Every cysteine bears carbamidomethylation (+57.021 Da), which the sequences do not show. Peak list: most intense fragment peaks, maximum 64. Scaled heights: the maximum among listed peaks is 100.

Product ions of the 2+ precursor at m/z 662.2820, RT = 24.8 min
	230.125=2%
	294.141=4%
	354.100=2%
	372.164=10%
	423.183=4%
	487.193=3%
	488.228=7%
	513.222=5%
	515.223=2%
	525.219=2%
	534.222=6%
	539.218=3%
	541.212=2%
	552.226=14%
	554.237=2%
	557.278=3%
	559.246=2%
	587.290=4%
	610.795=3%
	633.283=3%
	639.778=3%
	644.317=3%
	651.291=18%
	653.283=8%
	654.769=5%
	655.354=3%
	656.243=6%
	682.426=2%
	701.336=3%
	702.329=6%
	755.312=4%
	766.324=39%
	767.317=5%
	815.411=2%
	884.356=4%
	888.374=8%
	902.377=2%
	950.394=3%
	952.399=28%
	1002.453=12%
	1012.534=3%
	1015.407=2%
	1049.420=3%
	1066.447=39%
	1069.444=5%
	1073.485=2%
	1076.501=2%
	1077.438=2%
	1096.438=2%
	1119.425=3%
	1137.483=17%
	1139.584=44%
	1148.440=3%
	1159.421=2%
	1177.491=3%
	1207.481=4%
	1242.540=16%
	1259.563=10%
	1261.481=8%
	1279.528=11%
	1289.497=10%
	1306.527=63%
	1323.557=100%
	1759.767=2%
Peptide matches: {"WANWDVEEM[Oxidation]K": "99%"}
Modified residues: oxidation on M9 | Error: -8.1 ppm | Share of listed intensity explained: 56% | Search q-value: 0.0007 | Species: Periconia digitata | Measured neutral mass: 1322.549 Da | Stretches of unproven order: M9-K10
Labelled peaks:
	230.125=2% [a2]
	294.141=4% [y2]
	354.100=2% [unknown]
	372.164=10% [b3]
	423.183=4% [y3]
	487.193=3% [ANWD internal]
	488.228=7% [y4-CH4SO]
	513.222=5% [unknown]
	515.223=2% [NWDV internal]
	525.219=2% [y8-NH3 2+]
	534.222=6% [y4-H2O]
	539.218=3% [unknown]
	541.212=2% [b4-NH3]
	552.226=14% [y4]
	554.237=2% [unknown]
	557.278=3% [unknown]
	559.246=2% [unknown]
	587.290=4% [unknown]
	610.795=3% [unknown]
	633.283=3% [y5-H2O]
	639.778=3% [unknown]
	644.317=3% [unknown]
	651.291=18% [y5]
	653.283=8% [prec-H2O 2+]
	654.769=5% [unknown]
	655.354=3% [unknown]
	656.243=6% [b5-NH3]
	682.426=2% [unknown]
	701.336=3% [unknown]
	702.329=6% [y6-CH4SO]
	755.312=4% [b6-NH3]
	766.324=39% [y6]
	767.317=5% [unknown]
	815.411=2% [unknown]
	884.356=4% [b7-NH3]
	888.374=8% [unknown]
	902.377=2% [unknown]
	950.394=3% [unknown]
	952.399=28% [y7]
	1002.453=12% [unknown]
	1012.534=3% [unknown]
	1015.407=2% [unknown]
	1049.420=3% [y8-NH3]
	1066.447=39% [y8]
	1069.444=5% [unknown]
	1073.485=2% [y9-CH4SO]
	1076.501=2% [unknown]
	1077.438=2% [unknown]
	1096.438=2% [unknown]
	1119.425=3% [unknown]
	1137.483=17% [y9]
	1139.584=44% [unknown]
	1148.440=3% [unknown]
	1159.421=2% [b9-H2O]
	1177.491=3% [unknown]
	1207.481=4% [unknown]
	1242.540=16% [unknown]
	1259.563=10% [unknown]
	1261.481=8% [unknown]
	1279.528=11% [unknown]
	1289.497=10% [unknown]
	1306.527=63% [unknown]
	1323.557=100% [prec]
	1759.767=2% [unknown]

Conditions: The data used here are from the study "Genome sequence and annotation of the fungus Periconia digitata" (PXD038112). The sample derives from Periconia digitata. Conditions of this sample: strain: Y3 (CNCM I-4278); material: mycelium. Protease: trypsin. Instrument | timsTOF Pro.